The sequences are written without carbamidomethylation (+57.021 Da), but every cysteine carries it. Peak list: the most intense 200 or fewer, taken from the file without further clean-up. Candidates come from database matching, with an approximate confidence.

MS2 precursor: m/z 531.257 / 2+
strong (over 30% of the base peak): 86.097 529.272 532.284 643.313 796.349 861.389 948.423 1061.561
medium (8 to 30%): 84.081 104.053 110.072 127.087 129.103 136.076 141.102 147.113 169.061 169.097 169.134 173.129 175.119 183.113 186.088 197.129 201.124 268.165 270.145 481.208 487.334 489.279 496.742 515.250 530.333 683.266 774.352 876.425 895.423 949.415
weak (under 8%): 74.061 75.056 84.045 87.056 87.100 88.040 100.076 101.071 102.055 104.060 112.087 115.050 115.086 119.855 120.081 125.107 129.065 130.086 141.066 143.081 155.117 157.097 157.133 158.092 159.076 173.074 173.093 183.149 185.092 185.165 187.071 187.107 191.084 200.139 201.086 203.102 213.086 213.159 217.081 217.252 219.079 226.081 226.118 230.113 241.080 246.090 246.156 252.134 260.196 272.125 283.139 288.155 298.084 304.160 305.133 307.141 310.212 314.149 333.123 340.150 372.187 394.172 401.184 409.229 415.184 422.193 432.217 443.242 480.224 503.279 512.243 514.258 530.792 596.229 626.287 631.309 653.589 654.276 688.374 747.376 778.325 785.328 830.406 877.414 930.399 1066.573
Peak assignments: 175.119: y1, 304.160: y2, 432.217: y3, 529.272: y4, 643.313: y5, 774.352: y6, 861.389: y7, 948.423: y8, 201.124: b2, 288.155: b3, 158.092: y1-NH3, 512.243: y4-NH3, 626.287: y5-NH3, 422.193: y7-H2O 2+, 930.399: y8-H2O, 183.113: b2-H2O, 270.145: b3-H2O, 401.184: b4-H2O, 173.129: a2, 333.123: SMN internal, 84.045: immonium E-H2O, 86.097: immonium L/I, 87.056: immonium N, 101.071: immonium Q, 102.055: immonium E, 104.053: immonium M, 112.087: immonium R-NH3, 87.100: immonium L/I 13C
Interpretation: LSSMNPQER
Match probability: 99%
Modifications: none; Molecular formula: C42H72N14O16S; Bonds covered: 8 of 8; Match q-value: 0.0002; Source protein: Transcriptional regulator MraZ (mraZ, A0A144EBR5); Residues: 75-83; Order taken from the database: none

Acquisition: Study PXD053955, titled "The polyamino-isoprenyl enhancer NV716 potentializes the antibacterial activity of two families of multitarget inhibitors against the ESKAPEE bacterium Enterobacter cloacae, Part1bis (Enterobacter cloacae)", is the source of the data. The sample originates from Enterobacter cloacae. Recorded for this sample: strain: ATCC 23355; material: cell lysate; extract: streptavidin enrichment of click-labelled proteins. Peptides were generated by digestion with trypsin. The experiment used Q Exactive Plus as its mass spectrometer. Fragments with a clear isotope pattern were recalculated as singly charged ions.